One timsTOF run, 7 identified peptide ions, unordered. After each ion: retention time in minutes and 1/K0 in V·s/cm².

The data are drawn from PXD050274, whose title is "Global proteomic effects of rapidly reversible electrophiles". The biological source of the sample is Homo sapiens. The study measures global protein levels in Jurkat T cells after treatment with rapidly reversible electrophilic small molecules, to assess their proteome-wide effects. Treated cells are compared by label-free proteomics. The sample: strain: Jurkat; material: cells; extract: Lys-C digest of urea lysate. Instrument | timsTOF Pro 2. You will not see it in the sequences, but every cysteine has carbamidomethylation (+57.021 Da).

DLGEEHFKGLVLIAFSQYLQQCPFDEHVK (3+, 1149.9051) RT 49.5 min; 1/K0 = 1.259
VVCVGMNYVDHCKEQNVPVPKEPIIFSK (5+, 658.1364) RT 33.8 min; 1/K0 = 0.940
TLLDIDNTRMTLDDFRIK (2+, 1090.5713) RT 40.4 min; 1/K0 = 1.223
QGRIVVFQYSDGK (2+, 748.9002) RT 28.3 min; 1/K0 = 1.004
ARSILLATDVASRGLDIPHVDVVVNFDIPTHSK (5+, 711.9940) RT 41.9 min; 1/K0 = 0.981
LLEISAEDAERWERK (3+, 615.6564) RT 31.1 min; 1/K0 = 0.869
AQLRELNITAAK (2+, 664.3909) RT 25.7 min; 1/K0 = 0.963